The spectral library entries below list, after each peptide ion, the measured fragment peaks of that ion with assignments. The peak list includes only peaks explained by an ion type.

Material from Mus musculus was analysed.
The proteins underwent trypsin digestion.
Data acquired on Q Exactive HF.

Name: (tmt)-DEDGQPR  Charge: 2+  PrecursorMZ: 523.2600
101.072|14% <immonium Q>
102.056|15% <immonium E>
112.087|15% <immonium R-NH3>
158.093|19% <y1-NH3>
175.119|61% <y1>
230.170|100% <tag ion>
255.145|46% <y2-NH3>
272.172|17% <y2>
345.197|16% <b1>
457.252|53% <y4>
474.240|7% <b2>
589.268|30% <b3>
646.289|15% <b4>
701.323|16% <y6>
746.354|15% <a5>
774.347|15% <b5>
Posterior probability: 99%